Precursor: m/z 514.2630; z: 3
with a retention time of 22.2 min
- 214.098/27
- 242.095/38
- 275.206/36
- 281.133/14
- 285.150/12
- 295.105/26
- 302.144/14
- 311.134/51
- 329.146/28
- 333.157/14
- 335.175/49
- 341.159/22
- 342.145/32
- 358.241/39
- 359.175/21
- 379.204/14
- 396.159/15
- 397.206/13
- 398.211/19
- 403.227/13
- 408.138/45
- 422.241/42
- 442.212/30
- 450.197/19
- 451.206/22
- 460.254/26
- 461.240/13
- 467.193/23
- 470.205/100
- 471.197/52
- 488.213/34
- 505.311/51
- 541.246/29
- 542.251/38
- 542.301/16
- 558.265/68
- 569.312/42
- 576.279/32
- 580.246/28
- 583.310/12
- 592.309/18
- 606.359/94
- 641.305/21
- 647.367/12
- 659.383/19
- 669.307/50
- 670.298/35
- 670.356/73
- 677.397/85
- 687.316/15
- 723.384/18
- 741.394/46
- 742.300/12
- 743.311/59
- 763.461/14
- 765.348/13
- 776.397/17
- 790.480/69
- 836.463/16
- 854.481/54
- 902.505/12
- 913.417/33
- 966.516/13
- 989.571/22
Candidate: QMVEAQLATFM[+15.9949]KK, 0.99
Precursor error: -7.6 ppm; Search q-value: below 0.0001; Organism: Mus musculus; Observed mass: 1539.767 Da
Fragment ions: y2 275.206, y3 422.241, y4 569.312, y5 670.356, y6 741.394, y7 854.481, b3 359.175, b4 488.213, b6 687.316, y3-CH4SO 358.241, y4-CH4SO 505.311, y5-CH4SO 606.359, y6-CH4SO 677.397, y6-H2O 723.384, y7-CH4SO 790.480, y7-H2O 836.463, y9-CH4SO 989.571, y10-NH3++ 583.310, b2-H2O 242.095, b3-H2O 341.159, b3-NH3 342.145, b4-H2O 470.205, b4-NH3 471.197, b5-H2O 541.246, b6-H2O 669.307, b6-NH3 670.298, int. EAQ-H2O 311.134, int. EAQ 329.146, int. TFM[+15.9949] 396.159, int. ATFM[+15.9949] 467.193

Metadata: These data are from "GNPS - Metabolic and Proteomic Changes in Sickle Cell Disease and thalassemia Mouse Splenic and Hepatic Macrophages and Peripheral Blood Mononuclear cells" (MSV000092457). Sample organism: Mus musculus. Experimental condition: material: spleen macrophages; health: beta-thalassemia; genotype: Hbbth3/+ (heterozygous beta1/beta2 globin deletion). Proteolysis: trypsin. Run on timsTOF Pro 2.